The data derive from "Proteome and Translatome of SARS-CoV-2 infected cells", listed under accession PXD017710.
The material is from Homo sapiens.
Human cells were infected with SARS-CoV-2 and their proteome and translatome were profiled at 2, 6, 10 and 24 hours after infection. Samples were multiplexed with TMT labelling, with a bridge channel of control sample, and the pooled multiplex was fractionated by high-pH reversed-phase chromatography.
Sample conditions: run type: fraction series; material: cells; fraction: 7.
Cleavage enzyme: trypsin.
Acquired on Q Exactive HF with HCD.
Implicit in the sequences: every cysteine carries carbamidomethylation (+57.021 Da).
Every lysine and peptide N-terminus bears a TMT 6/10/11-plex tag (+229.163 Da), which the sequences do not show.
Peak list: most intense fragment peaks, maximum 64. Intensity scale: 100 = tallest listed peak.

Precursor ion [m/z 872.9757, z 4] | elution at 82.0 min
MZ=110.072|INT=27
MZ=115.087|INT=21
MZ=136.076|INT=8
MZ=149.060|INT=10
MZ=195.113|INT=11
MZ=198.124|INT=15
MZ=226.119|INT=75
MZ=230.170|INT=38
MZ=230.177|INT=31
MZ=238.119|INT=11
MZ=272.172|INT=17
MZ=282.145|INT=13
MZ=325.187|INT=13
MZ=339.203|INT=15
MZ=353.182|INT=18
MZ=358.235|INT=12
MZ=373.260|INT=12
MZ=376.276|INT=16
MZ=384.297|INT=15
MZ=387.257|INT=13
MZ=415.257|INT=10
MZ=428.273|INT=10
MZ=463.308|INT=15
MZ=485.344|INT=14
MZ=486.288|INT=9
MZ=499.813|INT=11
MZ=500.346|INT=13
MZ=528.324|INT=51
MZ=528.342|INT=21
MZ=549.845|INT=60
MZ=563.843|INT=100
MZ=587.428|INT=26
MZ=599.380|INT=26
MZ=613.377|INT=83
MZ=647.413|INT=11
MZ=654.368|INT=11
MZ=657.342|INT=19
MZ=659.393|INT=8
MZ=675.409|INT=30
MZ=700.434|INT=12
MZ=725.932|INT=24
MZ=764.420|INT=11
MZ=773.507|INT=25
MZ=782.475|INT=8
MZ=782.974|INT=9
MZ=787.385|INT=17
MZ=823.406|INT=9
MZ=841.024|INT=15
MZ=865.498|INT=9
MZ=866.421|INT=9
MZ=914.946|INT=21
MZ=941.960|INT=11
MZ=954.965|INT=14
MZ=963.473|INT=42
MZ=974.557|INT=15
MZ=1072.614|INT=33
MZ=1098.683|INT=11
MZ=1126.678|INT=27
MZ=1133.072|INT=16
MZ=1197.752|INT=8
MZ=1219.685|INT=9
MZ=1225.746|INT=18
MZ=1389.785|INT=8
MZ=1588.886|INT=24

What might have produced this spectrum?
KWPQGAVPQLPPSAPATSEMTTTPERPR
Confidence: almost certain

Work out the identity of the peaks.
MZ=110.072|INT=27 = none
MZ=115.087|INT=21 = none
MZ=136.076|INT=8 = none
MZ=149.060|INT=10 = none
MZ=195.113|INT=11 = none
MZ=198.124|INT=15 = none
MZ=226.119|INT=75 = none
MZ=230.170|INT=38 = whole tag
MZ=230.177|INT=31 = none
MZ=238.119|INT=11 = none
MZ=272.172|INT=17 = y2
MZ=282.145|INT=13 = int PPS
MZ=325.187|INT=13 = int VPQ
MZ=339.203|INT=15 = int PQL
MZ=353.182|INT=18 = int PPSA
MZ=358.235|INT=12 = none
MZ=373.260|INT=12 = none
MZ=376.276|INT=16 = none
MZ=384.297|INT=15 = none
MZ=387.257|INT=13 = b2++
MZ=415.257|INT=10 = none
MZ=428.273|INT=10 = y3
MZ=463.308|INT=15 = none
MZ=485.344|INT=14 = none
MZ=486.288|INT=9 = none
MZ=499.813|INT=11 = b4++
MZ=500.346|INT=13 = none
MZ=528.324|INT=51 = b5++
MZ=528.342|INT=21 = none
MZ=549.845|INT=60 = none
MZ=563.843|INT=100 = b6++
MZ=587.428|INT=26 = b1
MZ=599.380|INT=26 = none
MZ=613.377|INT=83 = b7++
MZ=647.413|INT=11 = none
MZ=654.368|INT=11 = y5
MZ=657.342|INT=19 = none
MZ=659.393|INT=8 = none
MZ=675.409|INT=30 = none
MZ=700.434|INT=12 = none
MZ=725.932|INT=24 = b9++
MZ=764.420|INT=11 = none
MZ=773.507|INT=25 = b2
MZ=782.475|INT=8 = b10++
MZ=782.974|INT=9 = b10++ isotope
MZ=787.385|INT=17 = y14++
MZ=823.406|INT=9 = none
MZ=841.024|INT=15 = none
MZ=865.498|INT=9 = none
MZ=866.421|INT=9 = y16++
MZ=914.946|INT=21 = y17++
MZ=941.960|INT=11 = none
MZ=954.965|INT=14 = y18-NH3++
MZ=963.473|INT=42 = y18++
MZ=974.557|INT=15 = none
MZ=1072.614|INT=33 = none
MZ=1098.683|INT=11 = a6
MZ=1126.678|INT=27 = b6
MZ=1133.072|INT=16 = none
MZ=1197.752|INT=8 = a7
MZ=1219.685|INT=9 = none
MZ=1225.746|INT=18 = b7
MZ=1389.785|INT=8 = none
MZ=1588.886|INT=24 = none

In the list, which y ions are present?
y2, y3, y5, y14, y16, y17 and y18.

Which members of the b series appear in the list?
b1, b2, b4, b5, b6, b7, b9 and b10.